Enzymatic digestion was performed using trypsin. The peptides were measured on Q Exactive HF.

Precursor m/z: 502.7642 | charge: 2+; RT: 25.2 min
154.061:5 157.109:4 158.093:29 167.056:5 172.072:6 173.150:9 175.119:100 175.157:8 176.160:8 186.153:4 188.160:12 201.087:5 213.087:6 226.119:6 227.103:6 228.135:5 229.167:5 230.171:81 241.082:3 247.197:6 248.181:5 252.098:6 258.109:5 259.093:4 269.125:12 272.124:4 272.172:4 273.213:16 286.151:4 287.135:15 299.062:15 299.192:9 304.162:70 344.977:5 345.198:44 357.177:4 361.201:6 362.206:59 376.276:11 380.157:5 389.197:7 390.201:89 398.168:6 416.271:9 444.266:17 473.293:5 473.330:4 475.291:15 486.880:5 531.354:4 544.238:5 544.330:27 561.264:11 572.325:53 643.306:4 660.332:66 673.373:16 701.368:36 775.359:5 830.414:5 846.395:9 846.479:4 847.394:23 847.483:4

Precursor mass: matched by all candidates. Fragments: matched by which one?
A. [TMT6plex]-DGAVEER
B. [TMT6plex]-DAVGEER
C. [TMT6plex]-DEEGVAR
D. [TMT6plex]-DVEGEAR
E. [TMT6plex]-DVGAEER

E: [TMT6plex]-DVGAEER. For the b and y ions, the match counts are 7 for A, 7 for B, 4 for C, 6 for D and 9 for E.

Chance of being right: 98%
Interpreted peaks: 175.119 is y1; 230.171 is whole tag; 304.162 is y2; 660.332 is y6; 572.325 is b4; 345.198 is b1; 701.368 is b5; 158.093 is y1-NH3; 544.330 is a4; 444.266 is b2; 673.373 is a5; 287.135 is y2-NH3; 561.264 is y5; 416.271 is a2; 544.238 is y5-NH3; 473.293 is a3; 830.414 is b6; 201.087 is internal-AE; 228.135 is internal-VGA; 258.109 is internal-GAE; 643.306 is y6-NH3; 286.151 is y2-H2O; 357.177 is internal-VGAE; 157.109 is y1-H2O; 259.093 is internal-EE; 241.082 is internal-EE-H2O